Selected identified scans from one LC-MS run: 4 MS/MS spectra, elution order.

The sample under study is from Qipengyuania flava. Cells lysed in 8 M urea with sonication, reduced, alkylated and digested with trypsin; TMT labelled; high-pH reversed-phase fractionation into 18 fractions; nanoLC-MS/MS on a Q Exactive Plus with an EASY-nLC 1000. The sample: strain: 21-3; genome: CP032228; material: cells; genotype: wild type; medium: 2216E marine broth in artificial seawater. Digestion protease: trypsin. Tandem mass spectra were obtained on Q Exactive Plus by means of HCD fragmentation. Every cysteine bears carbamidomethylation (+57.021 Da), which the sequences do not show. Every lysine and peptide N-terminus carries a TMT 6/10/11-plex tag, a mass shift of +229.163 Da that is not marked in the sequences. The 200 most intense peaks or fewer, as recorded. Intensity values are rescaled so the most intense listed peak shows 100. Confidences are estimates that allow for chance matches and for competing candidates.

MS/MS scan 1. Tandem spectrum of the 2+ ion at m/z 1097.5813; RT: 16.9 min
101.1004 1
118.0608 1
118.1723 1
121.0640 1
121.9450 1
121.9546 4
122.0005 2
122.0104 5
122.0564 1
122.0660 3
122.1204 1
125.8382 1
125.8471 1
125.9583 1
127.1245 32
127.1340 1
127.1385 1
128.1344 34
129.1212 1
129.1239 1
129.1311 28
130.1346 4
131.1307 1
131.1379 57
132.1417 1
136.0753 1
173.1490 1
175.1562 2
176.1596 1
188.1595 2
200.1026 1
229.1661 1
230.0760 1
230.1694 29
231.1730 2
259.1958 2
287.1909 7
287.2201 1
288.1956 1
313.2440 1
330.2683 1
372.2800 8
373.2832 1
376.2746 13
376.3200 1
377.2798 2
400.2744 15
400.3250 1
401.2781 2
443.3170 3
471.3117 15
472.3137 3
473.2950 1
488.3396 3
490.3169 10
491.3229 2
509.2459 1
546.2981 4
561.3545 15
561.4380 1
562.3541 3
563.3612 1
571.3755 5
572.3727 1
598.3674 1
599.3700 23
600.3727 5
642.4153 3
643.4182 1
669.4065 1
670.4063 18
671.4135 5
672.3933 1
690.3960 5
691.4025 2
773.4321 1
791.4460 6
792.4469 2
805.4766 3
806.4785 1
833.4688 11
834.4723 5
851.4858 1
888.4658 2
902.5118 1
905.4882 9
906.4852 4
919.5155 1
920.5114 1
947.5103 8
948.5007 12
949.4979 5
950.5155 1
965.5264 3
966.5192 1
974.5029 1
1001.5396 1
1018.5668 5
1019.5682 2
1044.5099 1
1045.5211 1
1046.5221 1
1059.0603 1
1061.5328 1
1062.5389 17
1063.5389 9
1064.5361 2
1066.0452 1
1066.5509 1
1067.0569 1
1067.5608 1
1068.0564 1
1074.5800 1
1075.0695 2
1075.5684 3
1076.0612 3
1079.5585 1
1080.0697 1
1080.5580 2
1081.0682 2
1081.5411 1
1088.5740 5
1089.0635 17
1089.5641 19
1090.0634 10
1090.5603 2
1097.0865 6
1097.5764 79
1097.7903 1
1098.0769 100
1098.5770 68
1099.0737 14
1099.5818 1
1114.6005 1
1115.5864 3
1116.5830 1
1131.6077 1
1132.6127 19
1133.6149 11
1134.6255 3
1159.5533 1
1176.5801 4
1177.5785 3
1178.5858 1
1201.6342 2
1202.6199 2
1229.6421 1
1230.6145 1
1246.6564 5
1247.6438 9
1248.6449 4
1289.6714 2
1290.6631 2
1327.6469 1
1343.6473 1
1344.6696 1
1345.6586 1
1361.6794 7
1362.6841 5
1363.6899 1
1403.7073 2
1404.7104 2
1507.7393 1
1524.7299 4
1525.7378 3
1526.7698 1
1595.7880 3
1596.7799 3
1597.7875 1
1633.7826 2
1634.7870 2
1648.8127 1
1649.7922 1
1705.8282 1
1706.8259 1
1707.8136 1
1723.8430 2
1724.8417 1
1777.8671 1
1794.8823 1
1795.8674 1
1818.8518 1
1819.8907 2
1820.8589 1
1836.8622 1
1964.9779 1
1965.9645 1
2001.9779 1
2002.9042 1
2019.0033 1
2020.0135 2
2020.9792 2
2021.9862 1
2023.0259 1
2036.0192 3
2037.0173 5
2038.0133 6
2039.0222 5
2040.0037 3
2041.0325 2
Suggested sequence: GLAQAYNN[Deamidated]NINTEANK (prob. 95%)
Theoretical neutral mass: 2193.1432 Da | Matched intensity: 85% | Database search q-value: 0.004 | Source protein: Tetratricopeptide repeat protein (D0Y83_11110, A0A5P6NCJ8) | Residues: 210-225 | Order taken from the database: none
What each peak is:
376.27,y1
490.32,y2
561.35,y3
690.40,y4
791.45,y5
905.49,y6
1018.57,y7
1132.61,y8
1247.64,y9
1361.68,y10
1595.79,y12
1723.84,y13
1794.88,y14
287.19,b1
400.27,b2
471.31,b3
599.37,b4
670.41,b5
833.47,b6
947.51,b7
1062.54,b8
1176.58,b9
1289.67,b10
1403.71,b11
1633.78,b13
473.30,y2-NH3
773.43,y5-H2O
888.47,y6-NH3
1001.54,y7-NH3
1114.60,y8-H2O
1115.59,y8-NH3
1230.61,y9-NH3
1705.83,y13-H2O
1045.52,b8-NH3
1159.55,b9-NH3
259.20,a1
372.28,a2
443.32,a3
571.38,a4
642.42,a5
805.48,a6
919.52,a7
1088.57,prec-H2O²⁺
1089.06,prec-NH3²⁺
1097.58,prec²⁺
200.10,AQ internal
230.08,NN[Deamidated] internal
136.08,immonium Y
230.17,intact tag
127.12,reporter ion
127.13,reporter ion
127.14,reporter ion
128.13,reporter ion
129.13,reporter ion
130.13,reporter ion
131.13,reporter ion
131.14,reporter ion
132.14,reporter ion 13C
231.17,intact tag 13C
288.20,b1 13C
373.28,a2 13C
377.28,y1 13C
401.28,b2 13C
472.31,b3 13C
491.32,y2 13C
562.35,y3 13C
563.36,y3 13C2
600.37,b4 13C
643.42,a5 13C
671.41,b5 13C
691.40,y4 13C
792.45,y5 13C
806.48,a6 13C
834.47,b6 13C
906.49,y6 13C
920.51,a7 13C
1019.57,y7 13C
1046.52,b8-NH3 13C
1063.54,b8 13C
1064.54,b8 13C2
1089.56,prec-NH3²⁺ 13C
1090.06,prec-NH3²⁺ 13C2
1090.56,prec-NH3²⁺ 13C3
1098.08,prec²⁺ 13C
1098.58,prec²⁺ 13C2
1099.07,prec²⁺ 13C3
1116.58,y8-NH3 13C
1133.61,y8 13C
1134.63,y8 13C2
1177.58,b9 13C
1178.59,b9 13C2
1248.64,y9 13C
1362.68,y10 13C
1363.69,y10 13C2
1404.71,b11 13C
1596.78,y12 13C
1597.79,y12 13C2
1634.79,b13 13C
1706.83,y13-H2O 13C
1724.84,y13 13C

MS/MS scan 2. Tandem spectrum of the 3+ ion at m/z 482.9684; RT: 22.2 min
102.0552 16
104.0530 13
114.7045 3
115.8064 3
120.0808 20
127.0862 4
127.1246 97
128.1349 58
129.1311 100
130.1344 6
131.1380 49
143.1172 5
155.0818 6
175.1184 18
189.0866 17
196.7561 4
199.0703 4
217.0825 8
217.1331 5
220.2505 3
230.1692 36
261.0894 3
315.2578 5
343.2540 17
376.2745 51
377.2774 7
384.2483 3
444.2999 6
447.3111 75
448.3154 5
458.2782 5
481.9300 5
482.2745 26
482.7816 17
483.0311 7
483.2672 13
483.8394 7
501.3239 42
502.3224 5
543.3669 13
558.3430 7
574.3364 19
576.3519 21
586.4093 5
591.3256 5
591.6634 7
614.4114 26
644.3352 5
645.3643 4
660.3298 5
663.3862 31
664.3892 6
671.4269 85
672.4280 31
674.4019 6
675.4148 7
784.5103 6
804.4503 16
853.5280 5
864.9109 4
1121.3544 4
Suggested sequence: ITGLGLSEAK (prob. 99%)
Theoretical neutral mass: 1445.8859 Da | Matched intensity: 76% | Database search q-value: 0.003 | Source protein: Large ribosomal subunit protein bL12 (rplL, A0A222ERL5) | Residues: 79-88 | Order taken from the database: none
What each peak is:
376.27,y1
447.31,y2
576.35,y3
663.39,y4
343.25,b1
444.30,b2
501.32,b3
614.41,b4
671.43,b5
784.51,b6
558.34,y3-H2O
853.53,b7-H2O
315.26,a1
586.41,a4
189.09,SE-CO internal
199.07,SE-H2O internal
217.08,SE internal
102.06,immonium E
230.17,intact tag
127.12,reporter ion
128.13,reporter ion
129.13,reporter ion
130.13,reporter ion
131.14,reporter ion
377.28,y1 13C
448.32,y2 13C
502.32,b3 13C
664.39,y4 13C
672.43,b5 13C

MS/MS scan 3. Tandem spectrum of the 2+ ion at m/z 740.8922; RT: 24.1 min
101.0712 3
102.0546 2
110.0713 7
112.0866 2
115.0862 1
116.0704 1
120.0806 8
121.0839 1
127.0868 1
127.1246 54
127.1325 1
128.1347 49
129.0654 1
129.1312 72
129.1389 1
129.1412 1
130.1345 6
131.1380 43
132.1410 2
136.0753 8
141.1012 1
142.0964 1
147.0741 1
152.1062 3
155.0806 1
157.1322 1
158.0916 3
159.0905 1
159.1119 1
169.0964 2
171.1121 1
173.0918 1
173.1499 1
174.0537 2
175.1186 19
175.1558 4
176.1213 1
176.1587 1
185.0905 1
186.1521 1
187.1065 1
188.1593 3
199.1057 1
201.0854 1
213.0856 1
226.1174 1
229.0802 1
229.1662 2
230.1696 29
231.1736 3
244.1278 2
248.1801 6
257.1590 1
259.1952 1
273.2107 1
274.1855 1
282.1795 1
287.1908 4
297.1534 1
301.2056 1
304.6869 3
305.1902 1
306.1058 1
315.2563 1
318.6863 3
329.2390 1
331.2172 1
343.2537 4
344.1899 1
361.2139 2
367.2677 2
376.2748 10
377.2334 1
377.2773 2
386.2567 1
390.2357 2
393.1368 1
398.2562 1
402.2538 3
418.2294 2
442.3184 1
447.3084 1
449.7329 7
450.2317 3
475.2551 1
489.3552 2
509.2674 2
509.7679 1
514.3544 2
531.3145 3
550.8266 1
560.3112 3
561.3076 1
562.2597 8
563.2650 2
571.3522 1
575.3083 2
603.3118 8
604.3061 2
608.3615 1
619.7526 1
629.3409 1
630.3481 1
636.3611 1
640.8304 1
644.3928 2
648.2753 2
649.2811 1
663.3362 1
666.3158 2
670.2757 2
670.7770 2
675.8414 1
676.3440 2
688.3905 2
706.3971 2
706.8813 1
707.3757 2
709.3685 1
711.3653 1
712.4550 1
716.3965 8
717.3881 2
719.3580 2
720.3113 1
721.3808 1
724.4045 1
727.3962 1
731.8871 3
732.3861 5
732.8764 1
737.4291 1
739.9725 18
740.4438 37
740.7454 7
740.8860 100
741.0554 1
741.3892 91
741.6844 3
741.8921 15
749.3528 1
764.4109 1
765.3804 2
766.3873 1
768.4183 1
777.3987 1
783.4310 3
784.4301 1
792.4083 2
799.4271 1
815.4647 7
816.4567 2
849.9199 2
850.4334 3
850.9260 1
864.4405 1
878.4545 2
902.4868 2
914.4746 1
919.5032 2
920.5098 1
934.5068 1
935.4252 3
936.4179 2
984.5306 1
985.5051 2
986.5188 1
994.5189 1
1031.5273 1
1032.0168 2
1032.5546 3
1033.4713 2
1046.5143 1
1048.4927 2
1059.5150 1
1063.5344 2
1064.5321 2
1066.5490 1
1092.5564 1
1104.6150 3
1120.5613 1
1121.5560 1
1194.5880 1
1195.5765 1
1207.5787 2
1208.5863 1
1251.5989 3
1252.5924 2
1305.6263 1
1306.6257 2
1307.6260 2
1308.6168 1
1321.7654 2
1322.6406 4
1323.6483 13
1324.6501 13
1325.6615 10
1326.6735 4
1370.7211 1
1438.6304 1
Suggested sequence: GMGQIVSW[Dioxidation]SVR (prob. 90%)
Theoretical neutral mass: 1479.7707 Da | Matched intensity: 63% | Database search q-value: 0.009 | Source protein: Ribonucleoside-diphosphate reductase subunit beta (D0Y83_04475, A0A222EZ28) | Residues: 180-190 | Order taken from the database: none
What each peak is:
175.12,y1
274.19,y2
361.21,y3
666.32,y5
765.38,y6
878.45,y7
1063.53,y9
1194.59,y10
287.19,b1
418.23,b2
475.26,b3
603.31,b4
716.40,b5
815.46,b6
902.49,b7
1120.56,b8
1207.58,b9
158.09,y1-NH3
257.16,y2-NH3
344.19,y3-NH3
562.26,y4-NH3
1046.51,y9-NH3
259.20,a1
390.24,a2
731.89,prec-H2O²⁺
732.39,prec-NH3²⁺
740.89,prec²⁺
393.14,SW[Dioxidation]S internal
101.07,immonium Q
112.09,immonium R-NH3
159.09,immonium W
230.17,intact tag
127.12,reporter ion
127.13,reporter ion
128.13,reporter ion
129.13,reporter ion
129.14,reporter ion
129.14,reporter ion
130.13,reporter ion
131.14,reporter ion
132.14,reporter ion 13C
176.12,y1 13C
231.17,intact tag 13C
563.27,y4-NH3 13C
741.39,prec²⁺ 13C
741.89,prec²⁺ 13C2
766.39,y6 13C
1064.53,y9 13C
1121.56,b8 13C
1208.59,b9 13C

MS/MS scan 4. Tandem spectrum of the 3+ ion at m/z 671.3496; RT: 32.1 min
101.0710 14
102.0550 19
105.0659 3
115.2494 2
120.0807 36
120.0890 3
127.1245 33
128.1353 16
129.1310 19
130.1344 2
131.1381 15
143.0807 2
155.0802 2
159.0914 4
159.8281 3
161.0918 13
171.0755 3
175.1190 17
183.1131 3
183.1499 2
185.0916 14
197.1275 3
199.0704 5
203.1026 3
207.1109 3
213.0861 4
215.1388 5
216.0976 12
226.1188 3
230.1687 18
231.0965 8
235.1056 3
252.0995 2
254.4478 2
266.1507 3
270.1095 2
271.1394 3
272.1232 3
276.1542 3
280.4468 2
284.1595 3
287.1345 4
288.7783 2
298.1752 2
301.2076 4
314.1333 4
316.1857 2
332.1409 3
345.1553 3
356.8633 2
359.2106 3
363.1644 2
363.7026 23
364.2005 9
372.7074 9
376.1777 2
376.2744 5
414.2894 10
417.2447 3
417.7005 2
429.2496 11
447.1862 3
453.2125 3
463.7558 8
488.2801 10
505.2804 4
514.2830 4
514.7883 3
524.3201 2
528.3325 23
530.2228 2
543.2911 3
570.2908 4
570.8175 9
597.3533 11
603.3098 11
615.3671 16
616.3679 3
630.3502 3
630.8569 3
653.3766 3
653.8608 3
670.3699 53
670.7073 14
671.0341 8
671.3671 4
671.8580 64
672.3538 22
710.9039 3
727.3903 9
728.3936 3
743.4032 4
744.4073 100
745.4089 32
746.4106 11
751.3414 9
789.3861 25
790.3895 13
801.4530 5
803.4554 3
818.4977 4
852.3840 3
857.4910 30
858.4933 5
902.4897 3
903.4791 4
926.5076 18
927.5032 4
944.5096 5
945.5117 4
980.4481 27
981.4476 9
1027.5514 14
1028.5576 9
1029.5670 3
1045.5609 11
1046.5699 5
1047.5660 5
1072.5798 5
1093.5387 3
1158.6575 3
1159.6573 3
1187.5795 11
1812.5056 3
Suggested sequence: AINSELSTLTTEFSQAA (prob. 99%)
Theoretical neutral mass: 2011.0313 Da | Matched intensity: 54% | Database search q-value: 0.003 | Order taken from the database: T10-F13, S14-Q15
What each peak is:
161.09,y2
376.18,y4
301.21,b1
414.29,b2
528.33,b3
615.37,b4
744.41,b5
857.49,b6
944.51,b7
1045.56,b8
1158.66,b9
143.08,y2-H2O
271.14,y3-H2O
272.12,y3-NH3
597.35,b4-H2O
727.39,b5-NH3
926.51,b7-H2O
1027.55,b8-H2O
185.09,TT-H2O internal
197.13,TL-H2O internal
203.10,TT internal
207.11,FS-CO internal
213.09,TE-H2O internal
215.14,TL internal
216.10,SQ internal
231.10,TE internal
235.11,FS internal
287.13,SQA internal
298.18,TLT-H2O internal
316.19,TLT internal
345.16,FSQ-H2O internal
363.16,FSQ internal
101.07,immonium Q
102.06,immonium E
120.08,immonium F
230.17,intact tag
127.12,reporter ion
128.14,reporter ion
129.13,reporter ion
130.13,reporter ion
131.14,reporter ion
616.37,b4 13C
728.39,b5-NH3 13C
745.41,b5 13C
746.41,b5 13C2
858.49,b6 13C
927.50,b7-H2O 13C
945.51,b7 13C
1028.56,b8-H2O 13C
1029.57,b8-H2O 13C2
1046.57,b8 13C
1047.57,b8 13C2
1159.66,b9 13C